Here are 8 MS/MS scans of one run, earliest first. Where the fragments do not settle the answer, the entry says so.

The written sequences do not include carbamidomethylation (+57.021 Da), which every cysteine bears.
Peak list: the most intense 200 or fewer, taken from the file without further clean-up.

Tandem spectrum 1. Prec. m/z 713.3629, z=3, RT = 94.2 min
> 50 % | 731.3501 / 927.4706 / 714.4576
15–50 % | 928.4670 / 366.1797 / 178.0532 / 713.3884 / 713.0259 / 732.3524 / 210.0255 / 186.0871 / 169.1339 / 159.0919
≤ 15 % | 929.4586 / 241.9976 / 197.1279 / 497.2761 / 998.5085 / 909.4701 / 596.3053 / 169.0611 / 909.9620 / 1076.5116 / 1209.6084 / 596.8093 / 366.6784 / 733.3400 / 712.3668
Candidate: GQKPVAWDQQAPVPAACQGK at M+2 (confidence 60%)
Identified fragments: 159.0919 -> imm W, 169.0611 -> b_2-NH3, 169.1339 -> internal PV-CO, 186.0871 -> b_2, 197.1279 -> internal PV, 366.1797 -> y_7^2+, 366.6784 -> y_7^2+ M+1, 731.3501 -> y_7, 732.3524 -> y_7 M+1, 927.4706 -> y_9, 928.4670 -> y_9 M+1, 998.5085 -> y_10, 1209.6084 -> b_11

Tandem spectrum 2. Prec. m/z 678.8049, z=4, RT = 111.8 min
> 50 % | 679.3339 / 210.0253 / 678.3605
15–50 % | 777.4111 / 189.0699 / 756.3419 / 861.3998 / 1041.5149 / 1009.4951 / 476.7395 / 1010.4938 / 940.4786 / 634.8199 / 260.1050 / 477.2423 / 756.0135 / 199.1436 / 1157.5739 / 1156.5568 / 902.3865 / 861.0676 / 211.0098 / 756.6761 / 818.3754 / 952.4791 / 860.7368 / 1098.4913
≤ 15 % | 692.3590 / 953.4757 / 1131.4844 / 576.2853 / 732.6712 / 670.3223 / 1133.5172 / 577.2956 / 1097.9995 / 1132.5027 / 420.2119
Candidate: MGAWAADSKSHVAHMTQGDFYGSEK at M+1 (confidence 90%)
Identified fragments: 189.0699 -> b_2, 260.1050 -> b_3, 420.2119 -> y_4, 670.3223 -> y_18^3+, 756.0135 -> y_21^3+, 756.3419 -> y_21^3+ M+1, 756.6761 -> y_21^3+ M+2, 860.7368 -> y_24^3+, 861.0676 -> y_24^3+ M+1, 861.3998 -> y_24^3+ M+2, 902.3865 -> y_8, 1097.9995 -> y_20^2+, 1131.4844 -> y_10, 1133.5172 -> y_21^2+

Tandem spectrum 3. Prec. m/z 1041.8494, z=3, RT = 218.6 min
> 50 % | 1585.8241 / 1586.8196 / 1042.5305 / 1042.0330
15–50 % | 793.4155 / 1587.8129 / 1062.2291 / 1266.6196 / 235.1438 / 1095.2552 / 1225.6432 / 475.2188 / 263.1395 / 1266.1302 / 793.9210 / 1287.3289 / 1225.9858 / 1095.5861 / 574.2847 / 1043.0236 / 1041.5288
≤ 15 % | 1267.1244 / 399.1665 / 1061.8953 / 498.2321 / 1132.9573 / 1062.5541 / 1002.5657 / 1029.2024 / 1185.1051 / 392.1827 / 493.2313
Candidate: YVETVYGEVPDWVPLEEN(+0.98)GVKFEAPVR at M+1 (confidence 60%)
Identified fragments: 235.1438 -> a_2, 263.1395 -> b_2, 392.1827 -> b_3, 399.1665 -> internal PDW, 475.2188 -> b_4-H2O, 493.2313 -> b_4, 498.2321 -> internal VPDW, 574.2847 -> b_5-H2O, 793.4155 -> y_14^2+, 793.9210 -> y_14^2+ M+1, 1002.5657 -> y_9, 1266.1302 -> y_22^2+, 1585.8241 -> y_14, 1586.8196 -> y_14 M+1, 1587.8129 -> y_14 M+2

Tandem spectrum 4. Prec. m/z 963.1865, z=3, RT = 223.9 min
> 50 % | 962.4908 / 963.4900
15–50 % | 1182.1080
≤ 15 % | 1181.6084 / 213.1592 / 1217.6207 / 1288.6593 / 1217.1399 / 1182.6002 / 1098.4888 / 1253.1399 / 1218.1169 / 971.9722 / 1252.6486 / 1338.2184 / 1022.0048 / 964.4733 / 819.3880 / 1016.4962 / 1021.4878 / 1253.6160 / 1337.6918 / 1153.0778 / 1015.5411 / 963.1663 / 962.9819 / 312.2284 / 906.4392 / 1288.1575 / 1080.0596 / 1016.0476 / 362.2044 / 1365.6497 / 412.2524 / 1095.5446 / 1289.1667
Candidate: IVVAAAGFQEEDLDLQVEKGVLTVTGGK at M+1 (confidence 90%)
Identified fragments: 213.1592 -> b_2, 312.2284 -> b_3, 362.2044 -> y_4, 1015.5411 -> y_19^2+, 1016.0476 -> y_19^2+ M+1, 1153.0778 -> y_21^2+, 1181.6084 -> y_22^2+, 1182.1080 -> y_22^2+ M+1, 1182.6002 -> y_22^2+ M+2, 1217.1399 -> y_23^2+, 1252.6486 -> y_24^2+, 1253.1399 -> y_24^2+ M+1, 1288.1575 -> y_25^2+, 1288.6593 -> y_25^2+ M+1, 1289.1667 -> y_25^2+ M+2, 1337.6918 -> y_26^2+

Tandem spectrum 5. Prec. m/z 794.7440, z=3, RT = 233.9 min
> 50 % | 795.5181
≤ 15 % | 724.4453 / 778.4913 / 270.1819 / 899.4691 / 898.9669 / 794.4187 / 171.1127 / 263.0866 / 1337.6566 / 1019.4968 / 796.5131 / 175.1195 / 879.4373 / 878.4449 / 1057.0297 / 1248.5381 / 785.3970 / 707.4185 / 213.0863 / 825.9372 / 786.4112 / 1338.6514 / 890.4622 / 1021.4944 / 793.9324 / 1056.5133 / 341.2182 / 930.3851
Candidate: GLVAEDPGRVAQVVKDWINADE at M+1 (confidence 60%)
Identified fragments: 171.1127 -> b_2, 263.0866 -> y_2, 270.1819 -> b_3, 341.2182 -> b_4, 890.4622 -> y_16-NH3^2+, 898.9669 -> y_16^2+, 899.4691 -> y_16^2+ M+1, 1056.5133 -> y_19^2+

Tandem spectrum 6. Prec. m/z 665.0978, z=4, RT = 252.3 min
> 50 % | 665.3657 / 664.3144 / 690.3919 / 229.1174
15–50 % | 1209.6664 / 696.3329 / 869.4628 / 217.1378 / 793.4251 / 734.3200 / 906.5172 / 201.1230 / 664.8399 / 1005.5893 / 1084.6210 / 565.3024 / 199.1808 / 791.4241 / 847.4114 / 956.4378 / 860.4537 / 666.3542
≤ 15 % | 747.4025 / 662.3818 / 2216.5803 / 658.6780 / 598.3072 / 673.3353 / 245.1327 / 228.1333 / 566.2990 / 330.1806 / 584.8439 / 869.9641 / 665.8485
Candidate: LCFEPSLAGWNGIGFVIQAYQKR at M+3 (confidence 80%) / LCFEPSLAGWN(+0.98)GIGFVIQAYQKR at M+2 (confidence 10%)
The extra dalton could be deamidation or an isotope peak.
Identified fragments, assuming the first: 201.1230 -> internal SL, 228.1333 -> internal GIG, 690.3919 -> y_12^2+, 734.3200 -> b_6, 747.4025 -> y_13^2+, 793.4251 -> y_6, 847.4114 -> b_7, 860.4537 -> y_15-NH3^2+, 906.5172 -> y_7, 1005.5893 -> y_8, 1209.6664 -> y_10

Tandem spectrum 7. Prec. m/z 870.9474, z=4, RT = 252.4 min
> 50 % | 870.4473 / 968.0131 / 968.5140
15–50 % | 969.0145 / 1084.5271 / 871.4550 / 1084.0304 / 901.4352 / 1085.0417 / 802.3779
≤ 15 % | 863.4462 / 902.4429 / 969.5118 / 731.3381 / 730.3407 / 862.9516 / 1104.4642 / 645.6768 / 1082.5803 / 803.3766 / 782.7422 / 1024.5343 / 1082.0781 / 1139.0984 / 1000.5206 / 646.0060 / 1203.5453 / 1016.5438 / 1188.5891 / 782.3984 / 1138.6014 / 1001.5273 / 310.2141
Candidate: AVAEDFQVDEVLDIPLSGQGEHLWLWVEKR at M+2 (confidence 60%)
Identified fragments: 645.6768 -> y_16^3+, 646.0060 -> y_16^3+ M+1, 782.3984 -> y_12-NH3^2+, 862.9516 -> y_14^2+, 863.4462 -> y_14^2+ M+1, 870.4473 -> prec^4+, 968.0131 -> y_16^2+, 968.5140 -> y_16^2+ M+1, 969.0145 -> y_16^2+ M+2, 969.5118 -> y_16^2+ M+3, 1016.5438 -> y_7, 1024.5343 -> y_17^2+, 1082.0781 -> y_18^2+, 1082.5803 -> y_18^2+ M+1, 1104.4642 -> b_10, 1138.6014 -> y_19^2+, 1139.0984 -> y_19^2+ M+1, 1203.5453 -> b_11

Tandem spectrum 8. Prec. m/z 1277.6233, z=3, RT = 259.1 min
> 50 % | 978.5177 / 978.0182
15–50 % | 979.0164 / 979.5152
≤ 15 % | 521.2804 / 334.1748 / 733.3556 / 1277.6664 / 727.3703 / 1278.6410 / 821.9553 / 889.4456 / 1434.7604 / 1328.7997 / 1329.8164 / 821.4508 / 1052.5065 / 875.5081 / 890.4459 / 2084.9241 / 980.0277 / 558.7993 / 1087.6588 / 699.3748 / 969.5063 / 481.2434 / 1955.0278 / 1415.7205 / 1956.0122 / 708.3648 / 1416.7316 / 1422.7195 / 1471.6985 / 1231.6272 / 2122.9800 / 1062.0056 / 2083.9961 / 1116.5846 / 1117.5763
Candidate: LATSGANTWLTLDADQFQSAPDISVDYALMERSNK at M+2 (confidence 55%)
Identified fragments: 1116.5846 -> b_11, 1415.7205 -> b_14, 1416.7316 -> b_14 M+1

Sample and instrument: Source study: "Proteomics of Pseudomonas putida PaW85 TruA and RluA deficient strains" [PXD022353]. Material from Pseudomonas putida KT2440 was analysed. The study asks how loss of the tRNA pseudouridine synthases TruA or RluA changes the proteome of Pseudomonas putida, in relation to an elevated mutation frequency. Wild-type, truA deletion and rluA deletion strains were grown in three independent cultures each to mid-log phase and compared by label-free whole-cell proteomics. Sample conditions: strain: PaW85 (KT2440 isogenic); material: whole cells; genotype: rluA deletion; medium: M9 glucose + casamino acids; time: mid-log phase. The digest was prepared with trypsin. Measured on LTQ Orbitrap XL.